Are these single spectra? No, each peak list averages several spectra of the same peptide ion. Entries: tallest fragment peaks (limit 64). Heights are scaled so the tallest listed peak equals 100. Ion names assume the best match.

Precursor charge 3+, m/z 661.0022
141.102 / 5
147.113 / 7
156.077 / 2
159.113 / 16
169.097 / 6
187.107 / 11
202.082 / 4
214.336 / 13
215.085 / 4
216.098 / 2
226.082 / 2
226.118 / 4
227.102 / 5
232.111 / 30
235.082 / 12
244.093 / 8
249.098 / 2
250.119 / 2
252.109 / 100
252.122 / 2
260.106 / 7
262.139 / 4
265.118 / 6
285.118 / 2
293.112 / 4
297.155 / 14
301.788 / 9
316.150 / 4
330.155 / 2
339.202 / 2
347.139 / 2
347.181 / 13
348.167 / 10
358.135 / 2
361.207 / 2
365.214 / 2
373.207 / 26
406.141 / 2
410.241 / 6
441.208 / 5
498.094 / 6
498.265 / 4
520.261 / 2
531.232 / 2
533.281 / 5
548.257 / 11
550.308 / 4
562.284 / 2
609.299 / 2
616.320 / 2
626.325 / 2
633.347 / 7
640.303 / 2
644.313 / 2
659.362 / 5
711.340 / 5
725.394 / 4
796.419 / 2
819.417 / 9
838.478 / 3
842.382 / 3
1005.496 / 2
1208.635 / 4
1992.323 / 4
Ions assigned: {"y1": 147.113, "a2": 232.111, "b2": 260.106, "y2": 262.139, "b3": 347.139, "y3": 361.207, "y4": 498.265, "y5-NH3": 609.299, "y5": 626.325, "y6": 725.394, "y7": 838.478, "y11": 1208.635}
Proposed sequence: C[Carbamidomethyl]VSQGQLGGQQIVQHVDK
Chance of being right: 99%
Other possibilities: none in contention
Formula: C82H137N27O28S | Backbone bonds with an ion: 10 of 17 | Protein's organism: Escherichia coli | Order not shown by the fragments: C1-V2, Q4-L7, G8-Q11

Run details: Sample: Escherichia coli. Fragmentation was carried out by HCD.